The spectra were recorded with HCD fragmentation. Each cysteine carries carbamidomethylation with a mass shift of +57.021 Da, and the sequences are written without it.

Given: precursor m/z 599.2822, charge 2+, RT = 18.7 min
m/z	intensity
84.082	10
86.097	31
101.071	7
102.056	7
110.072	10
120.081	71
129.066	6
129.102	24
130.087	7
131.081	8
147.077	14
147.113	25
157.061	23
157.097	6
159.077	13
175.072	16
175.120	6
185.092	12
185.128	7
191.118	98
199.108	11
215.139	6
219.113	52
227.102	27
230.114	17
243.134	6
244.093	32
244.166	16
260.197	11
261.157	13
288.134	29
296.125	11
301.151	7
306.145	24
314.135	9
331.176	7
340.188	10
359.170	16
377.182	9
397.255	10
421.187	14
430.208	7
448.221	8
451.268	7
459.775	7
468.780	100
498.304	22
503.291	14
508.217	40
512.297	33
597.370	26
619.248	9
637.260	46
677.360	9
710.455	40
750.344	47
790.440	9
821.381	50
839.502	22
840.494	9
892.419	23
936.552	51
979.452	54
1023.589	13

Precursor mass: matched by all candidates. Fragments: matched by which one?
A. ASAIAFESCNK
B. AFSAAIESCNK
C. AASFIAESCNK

B, AFSAAIESCNK.

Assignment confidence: 99%
Annotated peaks: imm. K-NH3 = 84.082, imm. L/I = 86.097, imm. E = 102.056, imm. F = 120.081, y1-H2O+ = 129.102, y1-NH3+ = 130.087, internal-SA-CO = 131.081, y1+ = 147.113, internal-SA = 159.077, internal-AI = 185.128, a2+ = 191.118, internal-IE-CO = 215.139, b2+ = 219.113, internal-SAA = 230.114, internal-IE = 243.134, y2+ = 261.157, b3-H2O+ = 288.134, b3+ = 306.145, b4-H2O+ = 359.170, b4+ = 377.182, y3+ = 421.187, b5-H2O+ = 430.208, b5+ = 448.221, y4+ = 508.217, y5-H2O+ = 619.248, y5+ = 637.260, y6+ = 750.344, y7+ = 821.381, y8+ = 892.419, y9+ = 979.452
Probable second peptide in the scan: SSSPELVTHLK [z=2] - b2+ = 175.072, y2+ = 260.197, y3+ = 397.255, y4+ = 498.304, y5+ = 597.370, y6+ = 710.455, y7+ = 839.502, y8+ = 936.552, y9+ = 1023.589